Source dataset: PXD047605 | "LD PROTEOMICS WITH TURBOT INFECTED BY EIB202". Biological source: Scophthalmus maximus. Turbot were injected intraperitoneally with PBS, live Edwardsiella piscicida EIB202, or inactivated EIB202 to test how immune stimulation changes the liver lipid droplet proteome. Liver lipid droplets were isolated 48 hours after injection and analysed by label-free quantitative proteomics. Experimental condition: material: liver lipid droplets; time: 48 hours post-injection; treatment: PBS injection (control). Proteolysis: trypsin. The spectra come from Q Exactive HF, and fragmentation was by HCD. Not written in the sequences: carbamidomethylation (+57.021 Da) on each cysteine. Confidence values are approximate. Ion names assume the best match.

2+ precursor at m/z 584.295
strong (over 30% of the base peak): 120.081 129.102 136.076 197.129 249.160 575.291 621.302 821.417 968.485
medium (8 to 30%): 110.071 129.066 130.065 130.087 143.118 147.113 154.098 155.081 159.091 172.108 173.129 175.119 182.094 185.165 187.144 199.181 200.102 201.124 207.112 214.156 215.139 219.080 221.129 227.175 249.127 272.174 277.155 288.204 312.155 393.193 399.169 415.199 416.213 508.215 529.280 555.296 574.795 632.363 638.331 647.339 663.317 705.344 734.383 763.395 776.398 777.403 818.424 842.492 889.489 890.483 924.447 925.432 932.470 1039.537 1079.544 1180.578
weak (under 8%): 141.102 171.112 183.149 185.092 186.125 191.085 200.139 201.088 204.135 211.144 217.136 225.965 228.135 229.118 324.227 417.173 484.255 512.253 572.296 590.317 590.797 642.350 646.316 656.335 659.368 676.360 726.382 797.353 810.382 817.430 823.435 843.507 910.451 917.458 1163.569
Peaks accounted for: 120.08: immonium F, 172.11: a2, 175.12: y1, 182.09: b2-H2O, 200.10: b2, 393.19: y3, 417.17: b4-NH3, 508.22: y4, 529.28: b5-H2O, 575.29: parent-H2O²⁺, 621.30: y5, 642.35: b6-H2O, 734.38: y6, 821.42: y7, 968.49: y8, 1039.54: y9
Top candidate: QAFSLIDMSR (firm, 99%)
PTMs: none
Intensity explained: 31%
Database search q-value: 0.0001
Observed mass: 1166.575 Da
Another precursor seems to contribute: QISMLTFNLDEEGKK/3 at m/z 584.97, with 147.11: y1, 590.32: y5, 705.34: y6, 818.42: y7, 932.47: y8, 1163.57: b10, 1180.58: y10